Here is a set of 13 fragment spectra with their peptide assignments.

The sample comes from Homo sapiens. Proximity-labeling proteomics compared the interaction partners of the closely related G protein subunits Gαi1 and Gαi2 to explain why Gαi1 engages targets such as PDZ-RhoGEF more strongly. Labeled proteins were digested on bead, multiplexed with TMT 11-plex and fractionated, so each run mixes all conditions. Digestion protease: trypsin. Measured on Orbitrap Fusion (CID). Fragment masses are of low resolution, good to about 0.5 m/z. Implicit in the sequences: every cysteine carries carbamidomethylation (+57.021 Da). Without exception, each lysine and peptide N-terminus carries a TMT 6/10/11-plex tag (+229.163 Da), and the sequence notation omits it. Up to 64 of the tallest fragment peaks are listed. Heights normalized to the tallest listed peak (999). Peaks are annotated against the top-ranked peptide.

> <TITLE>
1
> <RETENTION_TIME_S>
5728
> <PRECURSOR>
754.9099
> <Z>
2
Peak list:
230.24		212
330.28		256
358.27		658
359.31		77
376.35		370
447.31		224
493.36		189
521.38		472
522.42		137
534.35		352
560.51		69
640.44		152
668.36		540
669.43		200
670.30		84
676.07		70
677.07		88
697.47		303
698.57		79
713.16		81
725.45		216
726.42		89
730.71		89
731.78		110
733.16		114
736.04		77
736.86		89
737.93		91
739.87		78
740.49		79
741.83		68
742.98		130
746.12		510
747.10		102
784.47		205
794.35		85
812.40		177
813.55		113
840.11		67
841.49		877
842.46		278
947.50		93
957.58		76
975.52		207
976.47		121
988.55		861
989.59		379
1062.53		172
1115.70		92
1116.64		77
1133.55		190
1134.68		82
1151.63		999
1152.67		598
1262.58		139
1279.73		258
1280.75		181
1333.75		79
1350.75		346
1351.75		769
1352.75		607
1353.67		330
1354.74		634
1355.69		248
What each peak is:
376.35 → y1
447.31 → y2
534.35 → y3
697.47 → y4
784.47 → y5
841.49 → y6
988.55 → y7
1151.63 → y8
358.27 → b1
521.38 → b2
668.36 → b3
725.45 → b4
812.40 → b5
975.52 → b6
1062.53 → b7
1133.55 → b8
794.35 → b5-H2O
957.58 → b6-H2O
330.28 → a1
493.36 → a2
640.44 → a3
947.50 → a6
746.12 → prec-H2O^2+
522.42 → b2 isotope
669.43 → b3 isotope
698.57 → y4 isotope
726.42 → b4 isotope
813.55 → b5 isotope
842.46 → y6 isotope
976.47 → b6 isotope
989.59 → y7 isotope
1134.68 → b8 isotope
1152.67 → y8 isotope
Match: QYFGSYSAK
Match confidence: 99%
Other contenders: n/a

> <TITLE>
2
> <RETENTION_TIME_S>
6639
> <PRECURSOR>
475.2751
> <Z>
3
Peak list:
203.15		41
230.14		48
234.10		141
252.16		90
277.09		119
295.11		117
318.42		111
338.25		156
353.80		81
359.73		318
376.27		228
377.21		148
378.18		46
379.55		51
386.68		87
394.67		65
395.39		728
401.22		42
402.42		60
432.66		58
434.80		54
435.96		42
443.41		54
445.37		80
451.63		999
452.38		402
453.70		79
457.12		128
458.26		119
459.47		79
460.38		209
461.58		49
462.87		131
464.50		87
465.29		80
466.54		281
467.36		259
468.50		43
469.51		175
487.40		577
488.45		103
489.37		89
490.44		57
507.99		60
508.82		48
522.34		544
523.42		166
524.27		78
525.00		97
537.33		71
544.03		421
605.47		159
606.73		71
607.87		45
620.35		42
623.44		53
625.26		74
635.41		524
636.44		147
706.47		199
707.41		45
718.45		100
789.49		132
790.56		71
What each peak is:
338.25 → y2
522.34 → y4
635.41 → y5
318.42 → y5^2+
706.47 → y6
353.80 → y6^2+
605.47 → b4
718.45 → b5
359.73 → b5^2+
789.49 → b6
395.39 → b6^2+
451.63 → b7^2+
487.40 → b8^2+
544.03 → b9^2+
376.27 → a2
469.51 → prec-H2O^3+
523.42 → y4 isotope
636.44 → y5 isotope
707.41 → y6 isotope
790.56 → b6 isotope
Match: SSSNLALALYR
Match confidence: 99%
Other contenders: n/a

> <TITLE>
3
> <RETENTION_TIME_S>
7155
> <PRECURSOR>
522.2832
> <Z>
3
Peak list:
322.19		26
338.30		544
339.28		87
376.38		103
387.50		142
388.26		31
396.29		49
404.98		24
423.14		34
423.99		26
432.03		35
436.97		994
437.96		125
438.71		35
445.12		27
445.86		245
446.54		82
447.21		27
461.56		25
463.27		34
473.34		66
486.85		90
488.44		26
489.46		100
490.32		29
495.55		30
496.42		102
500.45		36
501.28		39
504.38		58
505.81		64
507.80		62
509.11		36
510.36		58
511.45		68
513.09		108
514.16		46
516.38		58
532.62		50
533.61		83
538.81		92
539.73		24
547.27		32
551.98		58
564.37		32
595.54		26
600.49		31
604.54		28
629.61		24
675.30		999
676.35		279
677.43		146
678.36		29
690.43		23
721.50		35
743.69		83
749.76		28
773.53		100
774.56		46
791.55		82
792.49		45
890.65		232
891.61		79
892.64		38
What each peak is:
675.30 → y5
338.30 → y5^2+
690.43 → b4
791.55 → b5
890.65 → b6
445.86 → b6^2+
773.53 → b5-H2O
436.97 → b6-H2O^2+
387.50 → b5-H2O^2+ or y6^2+
676.35 → y5 isotope
792.49 → b5 isotope
891.61 → b6 isotope
Match: VTIFTVPENCR
Match confidence: 90%
Other contenders: n/a

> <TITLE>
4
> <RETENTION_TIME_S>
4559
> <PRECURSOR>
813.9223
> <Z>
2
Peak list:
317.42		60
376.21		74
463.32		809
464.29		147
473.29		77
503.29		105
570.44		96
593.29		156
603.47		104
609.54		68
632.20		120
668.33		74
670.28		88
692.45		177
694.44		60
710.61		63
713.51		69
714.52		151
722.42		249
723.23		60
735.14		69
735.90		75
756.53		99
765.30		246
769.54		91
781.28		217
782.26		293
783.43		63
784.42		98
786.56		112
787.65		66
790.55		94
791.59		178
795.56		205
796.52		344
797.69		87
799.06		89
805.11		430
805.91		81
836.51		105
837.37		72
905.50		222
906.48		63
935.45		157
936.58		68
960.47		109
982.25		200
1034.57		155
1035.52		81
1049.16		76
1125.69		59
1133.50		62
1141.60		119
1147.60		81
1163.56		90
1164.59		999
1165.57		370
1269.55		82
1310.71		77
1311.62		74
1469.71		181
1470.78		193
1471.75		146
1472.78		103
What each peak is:
376.21 → y1
463.32 → y2
692.45 → y4
791.59 → y5
905.50 → y6
1034.57 → y7
1163.56 → y8
1310.71 → y9
317.42 → b1
464.29 → b2
593.29 → b3
722.42 → b4
836.51 → b5
935.45 → b6
1164.59 → b8
1147.60 → b8-NH3
694.44 → a4
805.11 → prec-H2O^2+
723.23 → b4 isotope
837.37 → b5 isotope
906.48 → y6 isotope
936.58 → b6 isotope
1035.52 → y7 isotope
1165.57 → b8 isotope
1311.62 → y9 isotope
Match: SFEENVNDSK
Match confidence: 99%
Other contenders: n/a

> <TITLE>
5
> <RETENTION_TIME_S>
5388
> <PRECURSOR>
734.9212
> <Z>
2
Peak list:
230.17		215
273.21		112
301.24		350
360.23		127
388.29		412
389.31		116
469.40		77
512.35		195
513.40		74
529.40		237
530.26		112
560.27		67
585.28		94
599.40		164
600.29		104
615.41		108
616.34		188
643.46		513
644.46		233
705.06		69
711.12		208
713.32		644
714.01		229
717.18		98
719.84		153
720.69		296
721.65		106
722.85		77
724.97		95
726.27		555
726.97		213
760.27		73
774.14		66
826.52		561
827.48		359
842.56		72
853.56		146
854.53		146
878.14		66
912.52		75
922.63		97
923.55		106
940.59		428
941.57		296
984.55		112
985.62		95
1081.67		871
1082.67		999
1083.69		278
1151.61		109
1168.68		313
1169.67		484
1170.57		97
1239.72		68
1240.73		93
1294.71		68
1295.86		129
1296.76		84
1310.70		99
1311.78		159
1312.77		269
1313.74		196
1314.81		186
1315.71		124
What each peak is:
529.40 → y5
616.34 → y6
826.52 → y8
984.55 → y10
1081.67 → y11
1168.68 → y12
301.24 → b1
388.29 → b2
643.46 → b5
853.56 → b7
940.59 → b8
1294.71 → b12
512.35 → y5-NH3
599.40 → y6-NH3
1151.61 → y12-NH3
922.63 → b8-H2O
273.21 → a1
360.23 → a2
615.41 → a5
912.52 → a8
726.27 → prec-H2O^2+
389.31 → b2 isotope
513.40 → y5-NH3 isotope
530.26 → y5 isotope
644.46 → b5 isotope
827.48 → y8 isotope
941.57 → b8 isotope
Match: ASPGTPLSPGSLR
Match confidence: 99%
Other contenders: n/a

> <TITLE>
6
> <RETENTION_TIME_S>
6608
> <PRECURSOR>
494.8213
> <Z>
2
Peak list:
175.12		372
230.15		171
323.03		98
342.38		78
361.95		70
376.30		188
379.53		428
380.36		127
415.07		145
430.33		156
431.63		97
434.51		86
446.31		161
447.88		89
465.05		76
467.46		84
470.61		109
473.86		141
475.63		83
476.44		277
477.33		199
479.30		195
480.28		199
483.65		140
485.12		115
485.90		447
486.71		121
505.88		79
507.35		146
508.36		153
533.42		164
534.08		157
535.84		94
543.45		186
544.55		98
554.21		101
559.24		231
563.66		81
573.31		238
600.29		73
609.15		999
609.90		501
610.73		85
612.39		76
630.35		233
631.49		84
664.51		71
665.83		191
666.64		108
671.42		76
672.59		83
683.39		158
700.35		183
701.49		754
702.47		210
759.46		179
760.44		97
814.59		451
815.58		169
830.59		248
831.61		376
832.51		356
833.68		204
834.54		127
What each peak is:
175.12 → y1
446.31 → y4
559.24 → y5
672.59 → y6
430.33 → b2
543.45 → b3
630.35 → b4
701.49 → b5
814.59 → b6
342.38 → y3-NH3
612.39 → b4-H2O
683.39 → b5-H2O
485.90 → prec-H2O^2+
631.49 → b4 isotope
702.47 → b5 isotope
815.58 → b6 isotope
Match: SLLSALR
Match confidence: 99%
Other contenders: n/a

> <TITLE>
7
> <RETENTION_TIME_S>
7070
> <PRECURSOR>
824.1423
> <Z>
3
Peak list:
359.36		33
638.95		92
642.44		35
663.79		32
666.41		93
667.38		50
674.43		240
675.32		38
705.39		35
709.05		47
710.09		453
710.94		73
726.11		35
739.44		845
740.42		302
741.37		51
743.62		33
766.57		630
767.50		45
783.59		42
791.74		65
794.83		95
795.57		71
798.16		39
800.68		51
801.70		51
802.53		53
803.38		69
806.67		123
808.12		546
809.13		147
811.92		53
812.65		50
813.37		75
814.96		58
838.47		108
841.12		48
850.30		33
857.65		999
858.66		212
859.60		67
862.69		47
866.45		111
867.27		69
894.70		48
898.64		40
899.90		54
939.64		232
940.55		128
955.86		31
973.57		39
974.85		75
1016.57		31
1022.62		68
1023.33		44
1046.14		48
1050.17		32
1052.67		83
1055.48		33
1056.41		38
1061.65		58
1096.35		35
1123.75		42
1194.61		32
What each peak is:
642.44 → y6
739.44 → y7
838.47 → y8
939.64 → y9
1052.67 → y10
1123.75 → y11
1194.61 → y12
812.65 → y17^2+
638.95 → b8^2+
674.43 → b9^2+
710.09 → b10^2+
766.57 → b11^2+
866.45 → b13^2+
808.12 → b12-H2O^2+
857.65 → b13-H2O^2+
740.42 → y7 isotope
940.55 → y9 isotope
Match: KEMASLSAAAITVPPSVPSR
Match confidence: 90%
Other contenders: n/a

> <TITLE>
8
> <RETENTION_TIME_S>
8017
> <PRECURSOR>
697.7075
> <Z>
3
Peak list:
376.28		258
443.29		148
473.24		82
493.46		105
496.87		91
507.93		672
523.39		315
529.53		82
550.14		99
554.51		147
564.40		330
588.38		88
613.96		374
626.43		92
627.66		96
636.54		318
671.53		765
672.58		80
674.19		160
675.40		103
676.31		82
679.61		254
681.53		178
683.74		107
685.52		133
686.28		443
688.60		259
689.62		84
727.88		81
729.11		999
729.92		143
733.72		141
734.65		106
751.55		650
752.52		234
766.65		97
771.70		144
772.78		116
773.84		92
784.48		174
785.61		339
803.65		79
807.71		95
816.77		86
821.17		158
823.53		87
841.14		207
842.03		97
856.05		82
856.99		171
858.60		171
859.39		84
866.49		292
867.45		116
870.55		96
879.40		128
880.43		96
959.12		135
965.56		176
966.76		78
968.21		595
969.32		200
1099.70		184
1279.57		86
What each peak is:
588.38 → y4
751.55 → y5
376.28 → y5^2+
879.40 → y6
496.87 → y7^2+
554.51 → y8^2+
1279.57 → y10
733.72 → y12^2+
626.43 → b4
1099.70 → b9
821.17 → b13^2+
959.12 → b15^2+
Match: LLVASVGDDLQYHFER
Match confidence: 99%
Other contenders: n/a

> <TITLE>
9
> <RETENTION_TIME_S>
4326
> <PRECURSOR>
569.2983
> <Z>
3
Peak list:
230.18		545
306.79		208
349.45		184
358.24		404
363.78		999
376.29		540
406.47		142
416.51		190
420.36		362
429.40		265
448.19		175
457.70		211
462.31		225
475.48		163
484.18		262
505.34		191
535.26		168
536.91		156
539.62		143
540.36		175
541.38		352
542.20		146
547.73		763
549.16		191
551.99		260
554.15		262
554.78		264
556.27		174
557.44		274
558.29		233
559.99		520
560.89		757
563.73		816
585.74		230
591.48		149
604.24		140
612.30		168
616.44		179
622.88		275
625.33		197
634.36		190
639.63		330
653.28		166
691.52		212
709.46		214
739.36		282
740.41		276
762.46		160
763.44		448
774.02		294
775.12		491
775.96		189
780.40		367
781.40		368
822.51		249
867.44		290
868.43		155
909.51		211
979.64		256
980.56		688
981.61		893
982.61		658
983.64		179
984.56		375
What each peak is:
462.31 → y4
625.33 → y5
739.36 → y6
867.44 → y7
980.56 → y8
547.73 → y9^2+
616.44 → y10^2+
612.30 → b4
306.79 → b4^2+
363.78 → b5^2+
420.36 → b6^2+
484.18 → b7^2+
541.38 → b8^2+
622.88 → b9^2+
475.48 → b3 or b7-H2O^2+
563.73 → prec-H2O^3+
868.43 → y7 isotope
Match: ASSHNLQNYISSR
Match confidence: 99%
Other contenders: n/a

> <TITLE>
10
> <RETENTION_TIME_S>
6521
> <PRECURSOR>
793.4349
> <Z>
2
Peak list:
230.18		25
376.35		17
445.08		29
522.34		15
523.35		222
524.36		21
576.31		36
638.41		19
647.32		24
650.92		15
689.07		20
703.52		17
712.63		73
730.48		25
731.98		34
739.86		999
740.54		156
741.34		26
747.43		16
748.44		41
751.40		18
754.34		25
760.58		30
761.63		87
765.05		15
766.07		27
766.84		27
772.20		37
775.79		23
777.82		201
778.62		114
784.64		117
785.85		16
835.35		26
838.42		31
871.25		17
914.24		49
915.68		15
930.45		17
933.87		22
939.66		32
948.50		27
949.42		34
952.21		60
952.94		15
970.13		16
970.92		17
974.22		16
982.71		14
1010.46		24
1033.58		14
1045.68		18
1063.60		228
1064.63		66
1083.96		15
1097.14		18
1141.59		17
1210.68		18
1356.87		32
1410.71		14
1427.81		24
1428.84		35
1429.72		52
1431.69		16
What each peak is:
523.35 → y2
638.41 → y3
838.42 → y5
939.66 → y6
1010.46 → y7
445.08 → b2
576.31 → b3
647.32 → b4
748.44 → b5
835.35 → b6
948.50 → b7
1063.60 → b8
730.48 → b5-H2O
784.64 → prec-H2O^2+
524.36 → y2 isotope
1064.63 → b8 isotope
Match: SQMATSLDFK
Match confidence: 99%
Other contenders: n/a

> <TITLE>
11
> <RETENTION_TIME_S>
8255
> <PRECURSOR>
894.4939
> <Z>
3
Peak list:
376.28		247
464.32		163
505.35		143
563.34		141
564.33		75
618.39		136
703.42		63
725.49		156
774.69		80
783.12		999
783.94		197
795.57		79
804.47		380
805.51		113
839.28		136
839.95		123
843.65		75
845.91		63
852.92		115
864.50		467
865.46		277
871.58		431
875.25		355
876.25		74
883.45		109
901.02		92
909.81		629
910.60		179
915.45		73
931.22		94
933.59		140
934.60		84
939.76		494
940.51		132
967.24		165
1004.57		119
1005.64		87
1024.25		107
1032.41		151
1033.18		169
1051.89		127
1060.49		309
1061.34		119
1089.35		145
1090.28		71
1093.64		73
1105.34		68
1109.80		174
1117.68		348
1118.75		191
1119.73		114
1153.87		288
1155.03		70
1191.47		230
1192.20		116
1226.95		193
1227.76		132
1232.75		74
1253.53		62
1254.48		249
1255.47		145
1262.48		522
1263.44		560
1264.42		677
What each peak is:
376.28 → y1
505.35 → y2
618.39 → y3
804.47 → y4
933.59 → y5
1004.57 → y6
1117.68 → y7
1232.75 → y8
795.57 → y9^2+
909.81 → y11^2+
967.24 → y12^2+
1060.49 → y13^2+
1109.80 → y14^2+
1191.47 → y15^2+
464.32 → b2
563.34 → b3
864.50 → b5
725.49 → b8^2+
783.12 → b9^2+
875.25 → b11^2+
939.76 → b12^2+
1089.35 → b14^2+
1153.87 → b15^2+
915.45 → y5-H2O
843.65 → y10-H2O^2+
805.51 → y4 isotope
865.46 → b5 isotope
934.60 → y5 isotope
1005.64 → y6 isotope
1118.75 → y7 isotope
Match: AYVWDNNKDLAEWLEK
Match confidence: 99%
Other contenders: n/a

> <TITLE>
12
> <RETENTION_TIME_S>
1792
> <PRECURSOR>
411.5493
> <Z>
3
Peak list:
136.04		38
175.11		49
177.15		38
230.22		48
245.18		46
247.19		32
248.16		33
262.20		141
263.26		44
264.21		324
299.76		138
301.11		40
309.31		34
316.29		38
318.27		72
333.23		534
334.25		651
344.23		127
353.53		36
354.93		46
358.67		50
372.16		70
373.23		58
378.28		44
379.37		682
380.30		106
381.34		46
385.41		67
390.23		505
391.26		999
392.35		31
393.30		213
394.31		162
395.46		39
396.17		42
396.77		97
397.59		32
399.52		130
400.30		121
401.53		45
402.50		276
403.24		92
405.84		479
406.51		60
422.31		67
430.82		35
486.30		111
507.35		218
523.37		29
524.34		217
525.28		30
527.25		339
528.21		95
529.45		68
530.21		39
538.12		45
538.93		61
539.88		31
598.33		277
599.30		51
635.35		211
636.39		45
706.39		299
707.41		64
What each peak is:
175.11 → y1
262.20 → y2
390.23 → y3
527.25 → y4
264.21 → y4^2+
598.33 → y5
299.76 → y5^2+
344.23 → b1
507.35 → b2
635.35 → b3
706.39 → b4
422.31 → b5^2+
486.30 → b6^2+
245.18 → y2-NH3
316.29 → a1
405.84 → prec-H2O^3+
136.04 → immonium Y
528.21 → y4 isotope
599.30 → y5 isotope
636.39 → b3 isotope
707.41 → b4 isotope
Match: NYQAHQSR
Match confidence: 99%
Other contenders: n/a

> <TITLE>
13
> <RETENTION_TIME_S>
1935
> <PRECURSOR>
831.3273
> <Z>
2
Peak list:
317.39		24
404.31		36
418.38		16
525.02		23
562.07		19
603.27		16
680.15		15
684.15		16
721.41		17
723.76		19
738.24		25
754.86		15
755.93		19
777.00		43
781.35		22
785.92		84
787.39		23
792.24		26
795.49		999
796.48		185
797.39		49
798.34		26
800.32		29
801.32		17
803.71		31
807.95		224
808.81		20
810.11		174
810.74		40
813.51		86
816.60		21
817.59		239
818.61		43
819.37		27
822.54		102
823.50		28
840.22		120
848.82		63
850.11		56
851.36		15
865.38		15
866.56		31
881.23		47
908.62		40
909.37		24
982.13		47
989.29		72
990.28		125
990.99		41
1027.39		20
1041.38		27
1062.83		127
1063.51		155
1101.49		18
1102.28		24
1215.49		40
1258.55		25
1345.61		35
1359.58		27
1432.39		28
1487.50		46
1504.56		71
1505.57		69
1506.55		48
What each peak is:
881.23 → y8
1041.38 → y9
1258.55 → y11
1345.61 → y12
317.39 → b1
404.31 → b2
781.35 → b5
1215.49 → b9
1359.58 → b11
1487.50 → b12
603.27 → b4-H2O
822.54 → prec-H2O^2+
Match: SSGCCCCGGGSQR
Match confidence: 90%
Other contenders: n/a